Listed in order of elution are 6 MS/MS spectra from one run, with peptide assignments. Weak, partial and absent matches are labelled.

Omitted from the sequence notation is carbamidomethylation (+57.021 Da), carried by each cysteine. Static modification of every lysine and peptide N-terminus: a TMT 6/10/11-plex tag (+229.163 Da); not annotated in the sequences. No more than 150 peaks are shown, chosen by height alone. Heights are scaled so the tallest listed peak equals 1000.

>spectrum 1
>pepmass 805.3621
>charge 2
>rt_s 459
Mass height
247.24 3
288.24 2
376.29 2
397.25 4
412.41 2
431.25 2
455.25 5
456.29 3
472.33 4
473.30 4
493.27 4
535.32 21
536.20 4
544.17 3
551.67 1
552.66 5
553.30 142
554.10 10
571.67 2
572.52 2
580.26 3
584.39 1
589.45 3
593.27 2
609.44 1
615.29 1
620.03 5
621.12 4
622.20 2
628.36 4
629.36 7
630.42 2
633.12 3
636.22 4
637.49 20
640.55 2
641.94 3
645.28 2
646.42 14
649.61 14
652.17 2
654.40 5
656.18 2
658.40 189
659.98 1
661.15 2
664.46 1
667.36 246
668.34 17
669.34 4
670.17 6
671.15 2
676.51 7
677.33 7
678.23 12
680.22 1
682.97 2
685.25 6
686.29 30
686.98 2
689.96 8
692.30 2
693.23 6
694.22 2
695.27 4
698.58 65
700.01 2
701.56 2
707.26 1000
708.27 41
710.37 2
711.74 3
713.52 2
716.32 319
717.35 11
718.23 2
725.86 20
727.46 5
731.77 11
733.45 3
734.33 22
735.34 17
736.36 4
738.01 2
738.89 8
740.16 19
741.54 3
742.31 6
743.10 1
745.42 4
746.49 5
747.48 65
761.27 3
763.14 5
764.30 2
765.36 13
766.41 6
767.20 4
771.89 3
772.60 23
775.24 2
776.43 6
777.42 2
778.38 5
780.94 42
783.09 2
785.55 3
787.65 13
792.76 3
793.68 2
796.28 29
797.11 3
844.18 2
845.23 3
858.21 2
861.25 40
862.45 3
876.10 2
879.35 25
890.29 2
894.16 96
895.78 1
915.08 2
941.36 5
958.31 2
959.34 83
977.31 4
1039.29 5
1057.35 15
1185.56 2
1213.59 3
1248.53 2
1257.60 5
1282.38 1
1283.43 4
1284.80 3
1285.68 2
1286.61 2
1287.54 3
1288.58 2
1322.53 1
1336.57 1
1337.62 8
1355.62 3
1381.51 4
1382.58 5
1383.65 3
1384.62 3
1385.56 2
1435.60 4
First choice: S(ph)RS(ph)RT(ph)PPAIR
Chance of being right: 55%
Annotation: 734.33 = y6; 716.32 = y6-H2O; 455.25 = b2-H3PO4; 778.38 = b4-H3PO4; 959.34 = b5-H3PO4; 553.30 = y5 or b2; 796.28 = p-H2O++; 717.35 = y6-H2O iso1

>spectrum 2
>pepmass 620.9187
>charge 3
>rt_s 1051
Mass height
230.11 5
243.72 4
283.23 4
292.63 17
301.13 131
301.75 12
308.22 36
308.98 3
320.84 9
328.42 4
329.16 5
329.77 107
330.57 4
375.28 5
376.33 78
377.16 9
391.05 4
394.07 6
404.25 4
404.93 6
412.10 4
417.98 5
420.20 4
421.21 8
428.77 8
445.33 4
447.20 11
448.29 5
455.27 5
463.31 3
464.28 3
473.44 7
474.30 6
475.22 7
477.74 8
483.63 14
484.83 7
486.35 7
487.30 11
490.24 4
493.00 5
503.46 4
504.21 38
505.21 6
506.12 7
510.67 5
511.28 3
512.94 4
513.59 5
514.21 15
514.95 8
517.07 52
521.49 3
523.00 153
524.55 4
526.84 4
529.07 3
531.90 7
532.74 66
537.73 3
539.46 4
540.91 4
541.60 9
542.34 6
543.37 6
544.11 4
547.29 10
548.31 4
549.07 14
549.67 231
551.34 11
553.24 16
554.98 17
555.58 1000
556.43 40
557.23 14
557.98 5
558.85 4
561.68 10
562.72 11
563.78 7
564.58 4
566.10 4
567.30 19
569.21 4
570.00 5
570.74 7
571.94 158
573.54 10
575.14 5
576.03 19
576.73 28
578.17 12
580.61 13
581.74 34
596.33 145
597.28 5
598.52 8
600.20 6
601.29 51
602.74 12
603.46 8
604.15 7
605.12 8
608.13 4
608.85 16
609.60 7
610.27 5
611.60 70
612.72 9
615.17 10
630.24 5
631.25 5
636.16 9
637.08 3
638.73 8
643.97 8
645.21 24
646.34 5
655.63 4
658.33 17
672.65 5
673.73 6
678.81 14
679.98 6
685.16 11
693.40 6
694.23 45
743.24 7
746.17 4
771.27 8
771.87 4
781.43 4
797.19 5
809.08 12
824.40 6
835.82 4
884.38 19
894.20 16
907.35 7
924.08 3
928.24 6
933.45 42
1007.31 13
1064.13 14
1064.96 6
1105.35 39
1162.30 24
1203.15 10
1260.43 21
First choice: VS(ph)DS(ph)ES(ph)EGPQK
Chance of being right: 95%
Calculated monoisotopic mass: 1859.7398 Da
Explained intensity: 17%
Bonds covered: 4 of 10
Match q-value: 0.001
Protein: Protein IWS1 homolog (IWS1, Q96ST2)
Protein positions: 299-309
Annotation: 376.33 = y1; 504.21 = y2; 601.29 = y3; 329.77 = y4++; 1260.43 = b8; 576.73 = y8-H3PO4++; 1105.35 = b7-H3PO4; 1162.30 = b8-H3PO4; 581.74 = b8-H3PO4++; 694.23 = b10-H3PO4++; 301.13 = y3++ or a1; 377.16 = y1 iso1; 505.21 = y2 iso1

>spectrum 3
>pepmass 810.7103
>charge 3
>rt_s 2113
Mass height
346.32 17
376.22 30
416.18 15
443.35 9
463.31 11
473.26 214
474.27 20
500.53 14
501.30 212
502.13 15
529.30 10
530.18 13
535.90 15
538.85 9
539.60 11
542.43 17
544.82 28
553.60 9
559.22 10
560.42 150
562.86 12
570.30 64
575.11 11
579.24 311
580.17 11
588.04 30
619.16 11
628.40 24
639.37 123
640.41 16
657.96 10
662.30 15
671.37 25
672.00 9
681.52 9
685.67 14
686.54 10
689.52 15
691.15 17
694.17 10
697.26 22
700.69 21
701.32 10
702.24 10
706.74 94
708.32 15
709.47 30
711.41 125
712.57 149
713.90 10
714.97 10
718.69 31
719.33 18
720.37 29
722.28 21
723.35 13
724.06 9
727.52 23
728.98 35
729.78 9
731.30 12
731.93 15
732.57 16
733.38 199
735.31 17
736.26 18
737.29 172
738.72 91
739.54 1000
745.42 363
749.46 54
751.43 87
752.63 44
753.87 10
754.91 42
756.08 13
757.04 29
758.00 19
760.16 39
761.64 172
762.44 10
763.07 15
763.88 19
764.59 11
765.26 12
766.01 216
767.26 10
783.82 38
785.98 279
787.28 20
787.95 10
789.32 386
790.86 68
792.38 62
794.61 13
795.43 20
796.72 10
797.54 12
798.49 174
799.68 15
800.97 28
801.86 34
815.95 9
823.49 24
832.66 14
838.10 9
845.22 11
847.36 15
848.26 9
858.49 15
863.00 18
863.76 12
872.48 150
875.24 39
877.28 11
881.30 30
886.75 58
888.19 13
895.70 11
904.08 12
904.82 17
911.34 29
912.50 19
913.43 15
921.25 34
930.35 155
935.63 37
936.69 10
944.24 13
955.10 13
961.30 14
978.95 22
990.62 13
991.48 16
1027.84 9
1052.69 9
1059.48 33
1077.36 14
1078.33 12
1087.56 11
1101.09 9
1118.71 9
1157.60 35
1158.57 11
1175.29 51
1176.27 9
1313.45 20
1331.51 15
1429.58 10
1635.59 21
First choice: GEIKDSS(ph)PS(ph)SSPS(ph)PK
Chance of being right: 50%
Competing matches: GEIKDSS(ph)PSSS(ph)PS(ph)PK (confidence 15%); GEIKDS(ph)SPSSS(ph)PS(ph)PK (confidence 15%); GEIKDS(ph)SPS(ph)SSPS(ph)PK (confidence 10%)
The doubt is over which residue is modified.
Protein: Rab11 family-interacting protein 1 (RAB11FIP1, Q6WKZ4)
Protein positions: 333-347
Annotation, assuming the first: 376.22 = y1; 473.26 = y2; 737.29 = y4; 911.34 = y6; 1175.29 = y8; 544.82 = b6++; 639.37 = y4-H3PO4; 720.37 = y4-NH3; 1157.60 = b7-H3PO4; 579.24 = b7-H3PO4++; 711.41 = b9-H3PO4++; 751.43 = b9-H2O++; 754.91 = b10-H3PO4++; 798.49 = b11-H3PO4++; 930.35 = b13-H3PO4++; 978.95 = b14-H3PO4++; 501.30 = a3 or b5++; 706.74 = y10-NH3++ or y10-H2O++; 474.27 = y2 iso1; 640.41 = y4-H3PO4 iso1; 912.50 = y6 iso1; 1158.57 = b7-H3PO4 iso1; 1176.27 = y8 iso1

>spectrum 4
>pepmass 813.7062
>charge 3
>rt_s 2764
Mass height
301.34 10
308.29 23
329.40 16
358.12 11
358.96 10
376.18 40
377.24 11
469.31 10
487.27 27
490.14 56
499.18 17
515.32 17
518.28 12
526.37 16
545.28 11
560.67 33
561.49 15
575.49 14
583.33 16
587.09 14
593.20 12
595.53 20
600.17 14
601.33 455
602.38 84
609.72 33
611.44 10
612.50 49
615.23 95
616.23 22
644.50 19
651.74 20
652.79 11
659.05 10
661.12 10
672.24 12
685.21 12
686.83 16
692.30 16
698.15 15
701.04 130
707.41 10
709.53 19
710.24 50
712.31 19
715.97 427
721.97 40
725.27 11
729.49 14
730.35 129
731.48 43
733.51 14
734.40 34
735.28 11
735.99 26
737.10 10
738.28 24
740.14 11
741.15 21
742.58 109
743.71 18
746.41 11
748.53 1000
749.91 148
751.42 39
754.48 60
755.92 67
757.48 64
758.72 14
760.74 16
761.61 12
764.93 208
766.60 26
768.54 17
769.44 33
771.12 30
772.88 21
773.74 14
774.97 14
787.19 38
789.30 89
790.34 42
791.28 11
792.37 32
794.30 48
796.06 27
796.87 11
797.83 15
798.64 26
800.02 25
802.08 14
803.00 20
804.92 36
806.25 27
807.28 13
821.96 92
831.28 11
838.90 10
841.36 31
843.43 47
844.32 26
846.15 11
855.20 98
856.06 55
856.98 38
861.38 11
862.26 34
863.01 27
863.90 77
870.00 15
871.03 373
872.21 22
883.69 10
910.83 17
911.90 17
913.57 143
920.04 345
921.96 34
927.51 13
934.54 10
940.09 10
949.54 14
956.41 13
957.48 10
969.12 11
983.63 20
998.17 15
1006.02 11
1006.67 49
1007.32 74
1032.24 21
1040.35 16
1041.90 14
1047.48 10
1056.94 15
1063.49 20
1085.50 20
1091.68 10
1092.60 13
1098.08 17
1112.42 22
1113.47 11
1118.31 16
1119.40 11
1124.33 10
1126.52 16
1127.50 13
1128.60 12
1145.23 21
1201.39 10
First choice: unidentified

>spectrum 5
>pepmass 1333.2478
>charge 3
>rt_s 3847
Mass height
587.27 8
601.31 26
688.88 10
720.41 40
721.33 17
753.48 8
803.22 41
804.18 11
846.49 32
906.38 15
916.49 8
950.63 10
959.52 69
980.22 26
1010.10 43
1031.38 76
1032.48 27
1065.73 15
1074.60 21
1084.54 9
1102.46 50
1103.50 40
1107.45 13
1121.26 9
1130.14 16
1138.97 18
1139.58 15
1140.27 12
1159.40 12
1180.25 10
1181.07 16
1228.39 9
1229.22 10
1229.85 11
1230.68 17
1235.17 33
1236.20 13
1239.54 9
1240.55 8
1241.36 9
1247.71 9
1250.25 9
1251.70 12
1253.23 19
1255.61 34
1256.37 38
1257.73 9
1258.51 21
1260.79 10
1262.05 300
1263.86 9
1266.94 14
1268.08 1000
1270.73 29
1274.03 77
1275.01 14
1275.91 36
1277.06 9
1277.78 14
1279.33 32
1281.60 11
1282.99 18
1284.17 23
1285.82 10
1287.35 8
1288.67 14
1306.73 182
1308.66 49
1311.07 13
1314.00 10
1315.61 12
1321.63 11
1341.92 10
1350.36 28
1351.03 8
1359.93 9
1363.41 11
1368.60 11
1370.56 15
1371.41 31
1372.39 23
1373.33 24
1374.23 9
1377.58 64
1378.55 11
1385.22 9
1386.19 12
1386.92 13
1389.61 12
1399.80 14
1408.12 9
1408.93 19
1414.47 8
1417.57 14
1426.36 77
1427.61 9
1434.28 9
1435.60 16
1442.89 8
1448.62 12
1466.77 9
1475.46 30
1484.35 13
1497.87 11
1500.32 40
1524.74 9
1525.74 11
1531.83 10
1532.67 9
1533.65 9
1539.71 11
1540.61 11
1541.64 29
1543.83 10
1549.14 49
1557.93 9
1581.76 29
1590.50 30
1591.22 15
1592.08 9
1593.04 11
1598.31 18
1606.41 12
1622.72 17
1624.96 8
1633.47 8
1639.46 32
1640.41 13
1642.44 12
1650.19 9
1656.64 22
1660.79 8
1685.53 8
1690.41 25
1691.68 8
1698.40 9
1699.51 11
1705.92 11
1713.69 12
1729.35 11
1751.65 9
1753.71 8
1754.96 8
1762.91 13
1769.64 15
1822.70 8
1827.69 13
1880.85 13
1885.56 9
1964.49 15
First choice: DELTDLDQS(ph)NVT(ph)EETPEGEEHHPVADTENK as its M+1 isotope
Chance of being right: 80%
Competing matches: DELTDLDQS(ph)N(deam)VT(ph)EETPEGEEHHPVADTENK (confidence 10%); DELTDLDQS(ph)NVTEET(ph)PEGEEHHPVADTENK as its M+1 isotope (confidence 5%)
Protein: Isoform 3 of SERPINE1 mRNA-binding protein 1 (SERBP1, Q8NC51-3)
Protein positions: 229-258
Annotation, assuming the first: 720.41 = y4; 1102.46 = y8; 846.49 = y13++; 959.52 = y15++; 1010.10 = y16++; 1074.60 = y17++; 803.22 = b5; 1581.76 = b25++; 601.31 = y3-H2O; 1656.64 = y27-H3PO4++; 1262.05 = b20-H3PO4++; 1590.50 = b26-H3PO4++; 721.33 = y4 iso1; 804.18 = b5 iso1; 1103.50 = y8 iso1

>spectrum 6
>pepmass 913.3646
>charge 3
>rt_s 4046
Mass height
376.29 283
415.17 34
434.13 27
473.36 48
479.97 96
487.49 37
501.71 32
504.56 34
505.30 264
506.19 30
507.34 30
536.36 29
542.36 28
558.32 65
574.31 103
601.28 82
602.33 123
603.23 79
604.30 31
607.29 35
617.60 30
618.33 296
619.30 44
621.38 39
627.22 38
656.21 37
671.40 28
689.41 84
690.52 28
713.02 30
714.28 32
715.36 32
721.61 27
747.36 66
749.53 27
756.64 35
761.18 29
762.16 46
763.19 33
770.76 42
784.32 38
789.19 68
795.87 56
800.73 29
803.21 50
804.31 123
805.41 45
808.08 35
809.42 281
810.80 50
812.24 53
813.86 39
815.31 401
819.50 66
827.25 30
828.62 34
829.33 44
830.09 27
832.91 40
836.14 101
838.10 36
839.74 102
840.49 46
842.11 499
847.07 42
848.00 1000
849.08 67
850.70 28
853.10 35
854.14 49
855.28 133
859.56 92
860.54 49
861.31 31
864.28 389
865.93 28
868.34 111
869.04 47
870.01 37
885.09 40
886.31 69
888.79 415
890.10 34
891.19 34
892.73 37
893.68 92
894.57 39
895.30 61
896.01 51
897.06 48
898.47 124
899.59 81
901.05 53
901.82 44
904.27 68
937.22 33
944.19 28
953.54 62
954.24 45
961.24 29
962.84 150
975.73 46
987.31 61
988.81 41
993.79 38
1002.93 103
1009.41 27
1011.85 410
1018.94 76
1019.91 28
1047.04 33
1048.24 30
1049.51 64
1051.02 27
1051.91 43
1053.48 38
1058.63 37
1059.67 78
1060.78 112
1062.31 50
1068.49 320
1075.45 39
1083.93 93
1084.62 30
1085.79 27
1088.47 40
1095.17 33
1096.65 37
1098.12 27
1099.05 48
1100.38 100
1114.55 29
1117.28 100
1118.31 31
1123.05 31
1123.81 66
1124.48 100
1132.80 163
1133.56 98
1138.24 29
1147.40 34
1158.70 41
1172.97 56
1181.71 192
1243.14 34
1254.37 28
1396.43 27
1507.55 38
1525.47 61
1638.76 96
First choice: DSGNWDTS(ph)GS(ph)ELS(ph)EGELEK
Chance of being right: 45%
Competing matches: DSGNWDT(ph)S(ph)GSELS(ph)EGELEK (confidence 30%); DSGNWDT(ph)SGS(ph)ELS(ph)EGELEK (confidence 15%)
The doubt is over which residue is modified.
Protein: Pre-mRNA-processing factor 40 homolog A (PRPF40A, O75400)
Protein positions: 926-944
Annotation, assuming the first: 376.29 = y1; 505.30 = y2; 618.33 = y3; 747.36 = y4; 804.31 = y5; 1100.38 = y7; 904.27 = b6; 1396.43 = b10; 1525.47 = b11; 1638.76 = b12; 1060.78 = b16++; 1117.28 = b17++; 1181.71 = b18++; 601.28 = y3-NH3; 1011.85 = b16-H3PO4++; 1132.80 = b18-H3PO4++; 1068.49 = y15++ or b17-H3PO4++; 506.19 = y2 iso1; 619.30 = y3 iso1; 805.41 = y5 iso1

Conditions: The sample was sourced from Homo sapiens. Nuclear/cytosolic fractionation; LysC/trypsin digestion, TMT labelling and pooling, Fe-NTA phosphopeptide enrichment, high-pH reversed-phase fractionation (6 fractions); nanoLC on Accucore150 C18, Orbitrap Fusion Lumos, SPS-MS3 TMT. Sample conditions: strain: HEK293T; material: cells; extract: phosphopeptide enrichment (Fe-NTA); fraction: 2. Digestion: trypsin. MS instrument: Orbitrap Fusion Lumos | fragmentation: CID. Expect fragment mass errors of up to 0.5 m/z.